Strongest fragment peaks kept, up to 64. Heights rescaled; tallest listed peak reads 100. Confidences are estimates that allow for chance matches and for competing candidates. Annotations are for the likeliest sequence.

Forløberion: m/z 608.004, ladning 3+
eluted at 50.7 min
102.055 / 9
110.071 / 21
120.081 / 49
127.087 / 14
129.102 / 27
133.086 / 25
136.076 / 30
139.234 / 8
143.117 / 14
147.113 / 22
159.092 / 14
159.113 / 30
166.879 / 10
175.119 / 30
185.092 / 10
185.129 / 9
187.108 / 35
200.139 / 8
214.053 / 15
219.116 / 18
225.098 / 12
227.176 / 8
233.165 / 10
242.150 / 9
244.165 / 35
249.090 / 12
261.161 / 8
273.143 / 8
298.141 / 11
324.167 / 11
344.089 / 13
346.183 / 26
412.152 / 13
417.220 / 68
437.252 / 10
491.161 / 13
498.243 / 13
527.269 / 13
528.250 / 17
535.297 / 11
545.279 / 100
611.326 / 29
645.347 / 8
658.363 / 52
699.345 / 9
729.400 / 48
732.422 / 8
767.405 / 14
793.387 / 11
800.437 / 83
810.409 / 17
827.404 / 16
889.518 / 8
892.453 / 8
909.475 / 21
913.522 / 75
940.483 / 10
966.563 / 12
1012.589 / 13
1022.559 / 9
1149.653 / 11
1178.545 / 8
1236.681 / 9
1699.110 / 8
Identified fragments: {"y1": 175.119, "y3": 346.183, "y4": 417.220, "y5": 545.279, "y5++": 273.143, "y6": 658.363, "y7": 729.400, "y8": 800.437, "y9": 913.522, "y10": 1012.589, "y11": 1149.653, "y12": 1236.681, "y14++": 732.422, "b7": 810.409, "b8": 909.475, "b9": 1022.559, "y5-NH3": 528.250, "b7-NH3": 793.387, "b8-NH3": 892.453, "int VS-CO": 159.113, "int LA": 185.129, "int VS": 187.108, "int SH": 225.098, "int LQ": 242.150, "int VSH": 324.167, "int SHVL": 437.252, "immonium E": 102.055, "immonium H": 110.071}
Shortlist:
1. [+43.0058]-VSEKVSHVLAALQAGNR (98%)
Formula: C77H132N26O25
Theoretical neutral mass: 1820.9857 Da
Precursor neutral mass: 1820.990 Da

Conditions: The biological material was derived from Homo sapiens. Sample details: clinical group: histologically normal; time: adult; material: CD4+ T cells; extract: SDS-PAGE gel protein fractionation; method: gel fractionation, LTQ Orbitrap Velos; fraction: 34. The digesting enzyme was trypsin. Fragmentation was carried out by HCD.